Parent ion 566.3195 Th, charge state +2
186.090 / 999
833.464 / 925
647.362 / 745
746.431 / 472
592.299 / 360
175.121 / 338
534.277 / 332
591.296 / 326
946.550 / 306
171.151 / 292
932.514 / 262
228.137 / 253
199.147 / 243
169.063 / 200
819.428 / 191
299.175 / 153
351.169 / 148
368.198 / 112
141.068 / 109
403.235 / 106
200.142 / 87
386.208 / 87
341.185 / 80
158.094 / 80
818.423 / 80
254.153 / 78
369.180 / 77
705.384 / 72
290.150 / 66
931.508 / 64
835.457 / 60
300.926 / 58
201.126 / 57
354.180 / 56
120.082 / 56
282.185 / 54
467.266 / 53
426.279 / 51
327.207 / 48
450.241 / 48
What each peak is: 158.09 = a2; 169.06 = b2-NH3; 175.12 = y1; 186.09 = b2; 200.14 = internal NL-CO; 201.13 = internal LS; 228.14 = internal NL; 290.15 = y2; 299.18 = b3; 368.20 = b4-H2O; 369.18 = b4-NH3; 386.21 = b4; 403.24 = y3; 467.27 = b5-H2O; 534.28 = y4; 647.36 = y5; 746.43 = y6; 833.46 = y7; 946.55 = y8
Peptide call: ANLSVLMLDR [firm]
Molecular formula: C48H86N14O15S
Monoisotopic mass: 1130.6118 Da
Share of listed intensity explained: 67%
Bond coverage: 8 of 9

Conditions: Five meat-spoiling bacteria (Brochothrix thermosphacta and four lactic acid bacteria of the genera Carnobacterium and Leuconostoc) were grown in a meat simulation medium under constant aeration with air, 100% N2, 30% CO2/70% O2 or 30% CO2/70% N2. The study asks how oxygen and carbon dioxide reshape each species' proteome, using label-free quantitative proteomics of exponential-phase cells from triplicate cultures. Sample details: material: bacterial cells; medium: meat simulation medium; time: exponential growth phase. Proteolysis: trypsin. MS instrument: Q Exactive HF-X | fragmentation: HCD.